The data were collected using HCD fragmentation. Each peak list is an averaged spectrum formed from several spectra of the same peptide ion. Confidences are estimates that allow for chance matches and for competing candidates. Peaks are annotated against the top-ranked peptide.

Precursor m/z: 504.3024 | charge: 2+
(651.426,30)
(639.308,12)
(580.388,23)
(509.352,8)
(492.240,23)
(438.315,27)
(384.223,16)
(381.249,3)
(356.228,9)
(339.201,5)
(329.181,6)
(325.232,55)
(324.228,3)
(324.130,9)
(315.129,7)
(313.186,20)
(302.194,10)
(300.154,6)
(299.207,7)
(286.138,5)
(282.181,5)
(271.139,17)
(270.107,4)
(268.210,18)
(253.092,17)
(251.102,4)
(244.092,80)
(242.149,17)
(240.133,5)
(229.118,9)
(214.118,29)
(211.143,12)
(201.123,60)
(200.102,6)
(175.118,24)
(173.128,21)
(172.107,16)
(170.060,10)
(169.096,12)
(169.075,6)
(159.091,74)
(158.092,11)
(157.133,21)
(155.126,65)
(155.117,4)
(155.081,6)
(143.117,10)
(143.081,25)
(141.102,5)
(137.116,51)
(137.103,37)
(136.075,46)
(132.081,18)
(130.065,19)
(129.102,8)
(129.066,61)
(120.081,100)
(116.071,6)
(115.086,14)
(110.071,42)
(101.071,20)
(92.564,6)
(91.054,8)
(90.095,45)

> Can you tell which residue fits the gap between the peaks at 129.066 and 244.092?
Gap of 115.026 observed, consistent with residue mass 115.027 for aspartate (D).

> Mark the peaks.
101.071: a2; 129.066: b2; 137.116: y1-18; 155.126: y1; 214.118: int. AAA; 242.149: int. AIG; 244.092: b3; 268.210: y2; 286.138: int. GDI; 300.154: int. DIA; 313.186: int. AAIG; 325.232: y3; 438.315: y4; 509.352: y5; 580.388: y6; 651.426: y7

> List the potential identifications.
AGDIAAAIGLK[+8.0142]
Conf.: 99%
Lower-ranked matches: none close